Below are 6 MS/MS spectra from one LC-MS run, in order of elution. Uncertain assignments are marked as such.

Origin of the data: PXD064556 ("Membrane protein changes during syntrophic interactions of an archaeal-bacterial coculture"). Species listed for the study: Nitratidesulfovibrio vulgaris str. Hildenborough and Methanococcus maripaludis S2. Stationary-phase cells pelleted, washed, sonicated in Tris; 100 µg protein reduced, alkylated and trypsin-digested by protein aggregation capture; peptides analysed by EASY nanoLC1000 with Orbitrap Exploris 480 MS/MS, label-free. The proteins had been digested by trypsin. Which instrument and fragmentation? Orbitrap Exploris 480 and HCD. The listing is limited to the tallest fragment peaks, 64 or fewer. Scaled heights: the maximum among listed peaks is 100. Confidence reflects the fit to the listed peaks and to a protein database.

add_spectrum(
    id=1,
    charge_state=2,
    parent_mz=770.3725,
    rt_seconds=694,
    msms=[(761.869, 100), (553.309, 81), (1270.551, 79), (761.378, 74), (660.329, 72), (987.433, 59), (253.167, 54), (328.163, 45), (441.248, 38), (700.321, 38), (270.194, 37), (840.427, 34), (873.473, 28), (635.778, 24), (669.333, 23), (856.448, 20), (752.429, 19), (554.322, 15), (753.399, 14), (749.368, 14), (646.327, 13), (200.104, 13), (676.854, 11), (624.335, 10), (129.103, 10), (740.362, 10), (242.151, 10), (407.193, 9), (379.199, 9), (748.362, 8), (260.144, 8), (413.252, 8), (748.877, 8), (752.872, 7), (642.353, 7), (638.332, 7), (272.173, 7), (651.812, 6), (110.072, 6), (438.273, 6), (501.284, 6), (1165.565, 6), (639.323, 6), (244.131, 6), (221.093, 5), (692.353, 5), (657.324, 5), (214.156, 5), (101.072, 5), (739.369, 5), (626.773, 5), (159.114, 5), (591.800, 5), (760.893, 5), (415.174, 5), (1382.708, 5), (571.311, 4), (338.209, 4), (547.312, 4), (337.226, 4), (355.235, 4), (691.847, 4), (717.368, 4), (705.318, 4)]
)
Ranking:
1. LRPADTADREGHW[Oxidation], probability 75%
Peak annotations:
110.072	immonium H
221.093	y1
253.167	b2-NH3
270.194	b2
415.174	y3
553.309	b5
591.800	b11++
626.773	y11-H2O++
635.778	y11++
651.812	b12-NH3++
660.329	b12++
700.321	y5
705.318	y12-NH3++
840.427	b8
987.433	y8
1165.565	b11-NH3
1270.551	y11

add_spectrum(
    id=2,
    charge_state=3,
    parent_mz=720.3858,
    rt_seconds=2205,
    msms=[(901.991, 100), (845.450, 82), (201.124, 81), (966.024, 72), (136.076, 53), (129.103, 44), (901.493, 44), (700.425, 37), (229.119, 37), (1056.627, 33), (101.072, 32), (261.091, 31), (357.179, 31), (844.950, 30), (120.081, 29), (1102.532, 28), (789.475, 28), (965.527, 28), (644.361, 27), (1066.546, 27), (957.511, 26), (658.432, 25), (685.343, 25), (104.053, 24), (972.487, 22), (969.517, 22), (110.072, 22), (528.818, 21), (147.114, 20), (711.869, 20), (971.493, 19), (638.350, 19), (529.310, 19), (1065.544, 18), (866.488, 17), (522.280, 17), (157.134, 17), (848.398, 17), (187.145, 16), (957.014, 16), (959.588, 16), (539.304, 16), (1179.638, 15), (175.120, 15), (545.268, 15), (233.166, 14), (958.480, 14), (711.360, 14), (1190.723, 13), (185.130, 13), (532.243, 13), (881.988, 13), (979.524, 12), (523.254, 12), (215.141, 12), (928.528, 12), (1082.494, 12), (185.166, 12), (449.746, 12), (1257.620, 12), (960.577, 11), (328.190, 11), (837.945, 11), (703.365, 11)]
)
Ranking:
1. DLQLSEREMPGLMELIRK as its M+1 isotope, probability 99%
Peak annotations:
101.072	immonium Q
104.053	immonium M
129.103	y1-H2O
147.114	y1
201.124	a2
229.119	b2
357.179	b3
528.818	y9++
658.432	y5
685.343	b12++
789.475	y6
844.950	y14++
845.450	y14++ M+1
901.493	y15++
901.991	y15++ M+1
957.014	y16-NH3++
957.511	y16-NH3++ M+1
959.588	y8
965.527	y16++
966.024	y16++ M+1
971.493	b8
1056.627	y9
1102.532	b9

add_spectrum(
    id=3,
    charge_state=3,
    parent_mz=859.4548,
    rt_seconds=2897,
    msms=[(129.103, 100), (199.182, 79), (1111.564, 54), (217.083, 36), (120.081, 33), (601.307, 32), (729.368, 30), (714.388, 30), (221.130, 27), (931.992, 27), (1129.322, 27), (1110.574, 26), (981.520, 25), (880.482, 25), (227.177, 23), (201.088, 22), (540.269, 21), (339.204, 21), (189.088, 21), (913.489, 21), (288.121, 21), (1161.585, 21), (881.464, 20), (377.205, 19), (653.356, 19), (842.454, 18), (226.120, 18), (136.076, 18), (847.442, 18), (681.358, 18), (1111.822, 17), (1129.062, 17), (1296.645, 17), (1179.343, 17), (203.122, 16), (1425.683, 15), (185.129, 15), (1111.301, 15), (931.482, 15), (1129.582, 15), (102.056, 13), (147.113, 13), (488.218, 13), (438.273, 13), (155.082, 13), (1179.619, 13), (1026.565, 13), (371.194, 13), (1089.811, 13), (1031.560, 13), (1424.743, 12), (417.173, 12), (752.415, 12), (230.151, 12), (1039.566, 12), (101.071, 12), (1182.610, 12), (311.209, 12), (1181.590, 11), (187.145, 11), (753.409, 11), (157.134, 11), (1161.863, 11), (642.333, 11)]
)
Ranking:
1. MVADALIPGAIVQDAETGAVLYTEK as its M+1 isotope, probability 90%
2. MVADALIPGAIVQ[Deamidated]DAETGAVLYTEK, probability 5%
The 1 Da shift has two readings: isotope or deamidation.
Peak annotations (top candidate):
101.071	immonium Q
102.056	immonium E
129.103	y1-H2O
136.076	immonium Y
147.113	y1
203.122	a2
226.120	internal PGA
288.121	internal ETG
339.204	internal IPGA
371.194	internal ADAL
377.205	y3
417.173	b4
438.273	internal PGAIV
488.218	b5
540.269	y4
601.307	b6
653.356	y5
714.388	b7
752.415	y6
880.482	y8
931.482	y18++
931.992	y18++ M+1
981.520	y9
1110.574	y10
1181.590	y11
1296.645	y12

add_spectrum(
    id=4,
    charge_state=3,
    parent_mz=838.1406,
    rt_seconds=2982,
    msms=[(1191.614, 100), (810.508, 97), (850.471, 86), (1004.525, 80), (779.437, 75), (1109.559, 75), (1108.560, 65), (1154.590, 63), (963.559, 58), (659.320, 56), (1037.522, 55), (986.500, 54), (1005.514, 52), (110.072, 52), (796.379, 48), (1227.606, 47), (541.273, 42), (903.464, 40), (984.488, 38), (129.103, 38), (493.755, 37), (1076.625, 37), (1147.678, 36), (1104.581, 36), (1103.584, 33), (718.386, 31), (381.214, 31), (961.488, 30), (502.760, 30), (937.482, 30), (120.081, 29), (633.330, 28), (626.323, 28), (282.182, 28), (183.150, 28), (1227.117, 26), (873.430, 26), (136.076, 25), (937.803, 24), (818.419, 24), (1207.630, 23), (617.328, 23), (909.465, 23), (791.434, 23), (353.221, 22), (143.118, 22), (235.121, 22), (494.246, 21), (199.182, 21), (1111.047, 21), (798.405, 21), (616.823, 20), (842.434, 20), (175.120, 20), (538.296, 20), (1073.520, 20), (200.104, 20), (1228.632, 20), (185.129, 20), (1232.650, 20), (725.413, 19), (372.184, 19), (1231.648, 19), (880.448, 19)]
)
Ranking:
1. GIPTVHTVYGEPIAILAGDLLYAK as its M+1 isotope, probability 90%
Peak annotations:
110.072	immonium H
129.103	y1-H2O
136.076	immonium Y
143.118	a2
282.182	internal PIA
381.214	y3
617.328	b12-H2O++
626.323	b12++
718.386	b14++
779.437	y7
850.471	y8
963.559	y9
1076.625	y10
1147.678	y11
1154.590	b11

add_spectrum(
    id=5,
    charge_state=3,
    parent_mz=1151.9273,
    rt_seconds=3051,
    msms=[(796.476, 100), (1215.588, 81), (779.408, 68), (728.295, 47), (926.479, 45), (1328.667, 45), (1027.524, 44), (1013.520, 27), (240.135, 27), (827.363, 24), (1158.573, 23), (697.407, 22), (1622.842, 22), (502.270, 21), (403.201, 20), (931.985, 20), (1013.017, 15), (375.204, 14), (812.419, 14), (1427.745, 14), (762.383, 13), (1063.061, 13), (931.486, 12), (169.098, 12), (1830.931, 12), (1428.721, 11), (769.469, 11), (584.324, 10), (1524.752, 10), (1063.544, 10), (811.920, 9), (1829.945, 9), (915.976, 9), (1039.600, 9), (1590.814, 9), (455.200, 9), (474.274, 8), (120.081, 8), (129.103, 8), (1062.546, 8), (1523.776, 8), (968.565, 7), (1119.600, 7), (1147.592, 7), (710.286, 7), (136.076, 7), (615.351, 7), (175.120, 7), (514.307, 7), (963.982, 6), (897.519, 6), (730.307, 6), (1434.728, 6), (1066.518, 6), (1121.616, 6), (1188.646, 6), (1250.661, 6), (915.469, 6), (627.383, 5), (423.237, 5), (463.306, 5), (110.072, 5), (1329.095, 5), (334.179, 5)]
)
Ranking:
1. YAVLHIVPPMEGTDVPAAYVLGMTFPTSAFTR as its M+2 isotope, probability 99%
Peak annotations:
110.072	immonium H
120.081	immonium F
136.076	immonium Y
169.098	internal PA
175.120	y1
240.135	internal PAA
334.179	b3
403.201	internal PAAY
423.237	y3
455.200	internal PPME
463.306	internal VLHI
502.270	internal PAAYV
584.324	b5
615.351	internal PAAYVL
697.407	b6
762.383	b14++
779.408	y7
796.476	b7
811.920	b15++
812.419	b15++ M+1
915.469	y17++
915.976	y17++ M+1
926.479	y8
931.486	b18++
931.985	b18++ M+1
1013.017	b19++
1013.520	y19-H2O++
1027.524	y9
1062.546	b20++
1121.616	b10
1147.592	b22++
1158.573	y10
1215.588	y11
1250.661	b11
1328.667	y12
1427.745	y13
1434.728	y27++
1523.776	b14
1590.814	y14
1622.842	b15
1829.945	y17

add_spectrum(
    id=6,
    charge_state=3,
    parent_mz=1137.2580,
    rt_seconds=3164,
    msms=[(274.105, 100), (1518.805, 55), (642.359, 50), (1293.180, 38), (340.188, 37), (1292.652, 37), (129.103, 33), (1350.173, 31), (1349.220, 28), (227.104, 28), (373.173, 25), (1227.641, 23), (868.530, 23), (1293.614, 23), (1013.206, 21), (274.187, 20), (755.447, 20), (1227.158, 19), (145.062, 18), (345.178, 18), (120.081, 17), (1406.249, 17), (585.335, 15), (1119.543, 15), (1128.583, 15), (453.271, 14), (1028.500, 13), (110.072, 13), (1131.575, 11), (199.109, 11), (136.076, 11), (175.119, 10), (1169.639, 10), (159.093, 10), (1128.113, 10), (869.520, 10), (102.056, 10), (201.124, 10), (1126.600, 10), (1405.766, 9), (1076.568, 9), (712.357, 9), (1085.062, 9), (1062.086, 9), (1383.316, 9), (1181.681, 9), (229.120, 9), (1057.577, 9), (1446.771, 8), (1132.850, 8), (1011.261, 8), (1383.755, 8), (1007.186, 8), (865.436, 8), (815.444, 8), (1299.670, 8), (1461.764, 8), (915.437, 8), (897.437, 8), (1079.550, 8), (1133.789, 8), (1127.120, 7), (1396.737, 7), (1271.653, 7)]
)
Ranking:
1. SGEVPEIIMDSEIELDEADKNLILIGGPVANK as its M+1 isotope, probability 45%
2. SGEVPEILMDSEIELDEADKNLILIGGPVANK as its M+1 isotope, probability 45%
These differ only by I and L, which have the same mass.
Peak annotations (top candidate):
102.056	immonium E
129.103	y1-H2O
145.062	b2
199.109	internal PE-CO
201.124	internal EV-CO
227.104	internal PE
229.120	internal EV
274.105	b3
340.188	internal PEI
345.178	a4
373.173	b4
453.271	internal PEII
585.335	y6
642.359	y7
712.357	b7
755.447	y8
868.530	y9
1169.639	y22++
1227.158	y23++
1349.220	y25++
1396.737	y26-H2O++
1405.766	y26++
1461.764	y27-NH3++
1518.805	y28++